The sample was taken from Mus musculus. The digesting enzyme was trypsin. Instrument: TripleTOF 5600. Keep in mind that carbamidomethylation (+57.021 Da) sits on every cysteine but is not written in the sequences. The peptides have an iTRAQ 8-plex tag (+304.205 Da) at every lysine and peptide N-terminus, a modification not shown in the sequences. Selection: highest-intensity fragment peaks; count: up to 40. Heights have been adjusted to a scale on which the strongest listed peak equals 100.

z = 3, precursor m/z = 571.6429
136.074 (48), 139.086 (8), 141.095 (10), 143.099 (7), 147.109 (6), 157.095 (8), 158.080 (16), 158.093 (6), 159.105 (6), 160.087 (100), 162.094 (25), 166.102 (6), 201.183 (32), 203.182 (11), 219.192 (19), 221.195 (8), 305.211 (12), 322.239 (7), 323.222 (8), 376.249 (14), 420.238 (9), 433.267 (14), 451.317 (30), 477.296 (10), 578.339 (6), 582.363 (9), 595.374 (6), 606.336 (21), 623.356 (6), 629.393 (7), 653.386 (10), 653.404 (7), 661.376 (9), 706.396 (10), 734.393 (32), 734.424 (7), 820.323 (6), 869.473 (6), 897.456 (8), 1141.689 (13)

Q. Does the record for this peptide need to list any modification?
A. The answer is no.

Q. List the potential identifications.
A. ATEQYYAMK
Confidence: firm, 99%
Other candidates: none

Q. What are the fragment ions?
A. 136.07 -> immonium Y; 305.21 -> tag ion; 376.25 -> b(1); 451.32 -> y(1); 477.30 -> b(2); 578.34 -> a(3); 582.36 -> y(2); 606.34 -> b(3); 653.40 -> y(3); 734.39 -> b(4); 897.46 -> b(5)

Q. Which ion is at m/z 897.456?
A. It is b(5) at m/z 897.456: the first 5 residues (ATEQY), charge 1+.